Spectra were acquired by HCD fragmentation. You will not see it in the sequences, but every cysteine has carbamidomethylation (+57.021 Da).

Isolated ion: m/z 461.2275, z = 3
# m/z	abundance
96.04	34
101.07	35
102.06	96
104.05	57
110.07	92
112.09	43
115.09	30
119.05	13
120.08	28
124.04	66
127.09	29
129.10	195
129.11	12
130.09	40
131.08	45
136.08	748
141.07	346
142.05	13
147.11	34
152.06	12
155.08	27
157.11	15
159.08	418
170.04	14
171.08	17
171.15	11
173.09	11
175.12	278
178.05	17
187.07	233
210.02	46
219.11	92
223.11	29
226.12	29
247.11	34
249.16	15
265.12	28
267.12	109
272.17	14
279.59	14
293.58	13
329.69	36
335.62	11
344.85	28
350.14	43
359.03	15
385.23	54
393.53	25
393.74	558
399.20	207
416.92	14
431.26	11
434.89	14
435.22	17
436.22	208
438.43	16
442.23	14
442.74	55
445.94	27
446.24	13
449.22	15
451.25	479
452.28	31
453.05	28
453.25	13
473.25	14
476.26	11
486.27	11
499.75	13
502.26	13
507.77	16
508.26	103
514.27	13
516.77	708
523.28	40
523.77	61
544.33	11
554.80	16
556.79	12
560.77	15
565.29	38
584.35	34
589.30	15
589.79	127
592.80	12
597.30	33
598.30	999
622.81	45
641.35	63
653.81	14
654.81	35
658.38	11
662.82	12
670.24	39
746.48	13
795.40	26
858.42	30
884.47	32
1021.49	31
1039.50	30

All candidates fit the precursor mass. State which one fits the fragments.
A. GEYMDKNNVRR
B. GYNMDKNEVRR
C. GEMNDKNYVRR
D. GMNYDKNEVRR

A, which is GEYMDKNNVRR. Matched b and y ions stand at 10 for A, 2 for B, 4 for C and 3 for D.

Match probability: 99%
Identified fragments:
* 598.30 = y_9++
* 136.08 = imm. Y
* 516.77 = y_8++
* 393.74 = y_6++
* 451.25 = y_7++
* 159.08 = a_2
* 175.12 = y_1
* 187.07 = b_2
* 399.20 = y_9+++
* 589.79 = y_9-NH3++
* 508.26 = y_8-NH3++
* 102.06 = imm. E
* 641.35 = y_5-NH3
* 104.05 = imm. M
* 442.74 = y_7-NH3++
* 385.23 = y_6-NH3++
* 112.09 = imm. R-NH3
* 350.14 = b_3
* 329.69 = y_5++
* 884.47 = y_7-NH3
* 344.85 = y_8+++
* 507.77 = y_8-H2O++
* 589.30 = y_9-H2O++
* 157.11 = y_1-H2O
* 653.81 = y_10-H2O++
* 662.82 = y_10++
* 658.38 = y_5